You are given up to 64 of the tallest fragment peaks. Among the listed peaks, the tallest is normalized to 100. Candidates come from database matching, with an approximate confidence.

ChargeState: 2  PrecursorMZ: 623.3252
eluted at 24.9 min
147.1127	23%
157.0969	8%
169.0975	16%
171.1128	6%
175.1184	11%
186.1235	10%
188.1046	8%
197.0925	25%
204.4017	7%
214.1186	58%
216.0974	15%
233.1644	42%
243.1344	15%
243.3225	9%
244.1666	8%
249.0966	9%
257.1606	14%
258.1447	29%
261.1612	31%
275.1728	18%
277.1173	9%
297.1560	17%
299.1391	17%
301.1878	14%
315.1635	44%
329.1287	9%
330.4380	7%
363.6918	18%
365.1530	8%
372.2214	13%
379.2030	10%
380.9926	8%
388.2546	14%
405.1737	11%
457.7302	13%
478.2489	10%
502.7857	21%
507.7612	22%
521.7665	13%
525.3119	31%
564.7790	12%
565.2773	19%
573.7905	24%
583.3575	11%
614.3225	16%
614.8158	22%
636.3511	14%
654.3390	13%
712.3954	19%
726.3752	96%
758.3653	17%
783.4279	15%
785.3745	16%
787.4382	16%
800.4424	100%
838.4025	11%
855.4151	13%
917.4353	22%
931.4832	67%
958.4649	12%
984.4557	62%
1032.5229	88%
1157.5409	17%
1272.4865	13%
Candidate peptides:
1) VNTMFQHIQK [confident]
PTMs: none
Elemental formula: C55H88N16O15S
Calculated monoisotopic mass: 1244.6336 Da
Share of listed intensity explained: 51%
Cleavages seen: 8 of 9
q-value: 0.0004
Neutral mass: 1244.636 Da
Residues the ladder does not order: F5-Q6
Identified fragments:
y(6)+: 800.4424
y(8)+: 1032.5229
y(7)+: 931.4832
b(2)+: 214.1186
b(3)+: 315.1635
y(4)+: 525.3119
y(2)-NH3+: 258.1447
b(2)-NH3+: 197.0925
y(9)++: 573.7905
y(1)+: 147.1127
y(8)-H2O++: 507.7612
precursor-NH3++: 614.8158
y(9)-NH3++: 565.2773
y(2)+: 275.1728
b(3)-H2O+: 297.1560
precursor-H2O++: 614.3225
int(NT): 216.0974
y(2)-H2O+: 257.1606
y(3)+: 388.2546
y(5)-NH3+: 636.3511
y(7)-NH3++: 457.7302
y(9)-H2O++: 564.7790
a(2)+: 186.1235
int(NT-CO): 188.1046
Probably co-isolated: LFEEPEQAGPK, charge 2, m/z 622.81; its peaks: y(2)+ 244.1666, b(2)+ 261.1612, y(3)+ 301.1878, y(4)+ 372.2214, y(7)+ 726.3752, y(8)+ 855.4151

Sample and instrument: The sample was sourced from Arabidopsis thaliana. Sample conditions: strain: PSB-D; material: cell suspension culture. Protease used: trypsin. Acquisition instrument: Q Exactive.